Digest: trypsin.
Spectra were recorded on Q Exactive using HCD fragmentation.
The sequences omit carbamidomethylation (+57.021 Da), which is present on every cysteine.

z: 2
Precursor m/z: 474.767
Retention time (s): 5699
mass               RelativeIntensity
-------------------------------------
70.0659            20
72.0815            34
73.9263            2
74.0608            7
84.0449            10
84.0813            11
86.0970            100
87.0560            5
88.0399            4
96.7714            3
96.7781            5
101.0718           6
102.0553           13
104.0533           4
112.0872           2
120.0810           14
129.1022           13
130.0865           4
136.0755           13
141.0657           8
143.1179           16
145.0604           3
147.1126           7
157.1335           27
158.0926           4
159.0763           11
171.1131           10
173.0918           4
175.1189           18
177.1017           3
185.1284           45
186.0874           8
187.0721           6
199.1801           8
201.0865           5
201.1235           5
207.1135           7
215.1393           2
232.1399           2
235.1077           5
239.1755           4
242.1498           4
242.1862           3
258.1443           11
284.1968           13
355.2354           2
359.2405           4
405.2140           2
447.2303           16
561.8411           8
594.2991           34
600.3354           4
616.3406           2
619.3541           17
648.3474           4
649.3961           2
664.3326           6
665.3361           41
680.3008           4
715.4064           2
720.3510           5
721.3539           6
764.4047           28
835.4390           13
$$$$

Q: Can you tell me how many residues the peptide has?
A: 9 amino acid residues.

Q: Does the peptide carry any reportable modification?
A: Modifications to report: none.

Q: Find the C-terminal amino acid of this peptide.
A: R (arginine).

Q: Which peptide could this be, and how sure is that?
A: IAVAFSQGR [0.99]

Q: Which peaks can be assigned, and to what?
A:
175.12	y1
232.14	y2
447.23	y4
594.30	y5
665.34	y6
764.40	y7
835.44	y8
185.13	b2
284.20	b3
355.24	b4
158.09	y1-17
157.13	a2
143.12	internal AV-28
171.11	internal AV
186.09	internal QG
207.11	internal FS-28
235.11	internal FS
242.15	internal AVA
405.21	internal VAFS
72.08	imm(V)
84.04	imm(Q-17)
86.10	imm(L/I)
101.07	imm(Q)
112.09	imm(R-17)
120.08	imm(F)

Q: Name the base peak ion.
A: The peak at m/z 86.0970 is the ion imm(L/I), which here means the immonium ion of leucine or isoleucine.

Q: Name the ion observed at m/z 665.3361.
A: The peak at m/z 665.3361 is y6: the last 6 residues (AFSQGR), charge 1+.

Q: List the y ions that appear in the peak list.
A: y1, y2, y4, y5, y6, y7 and y8.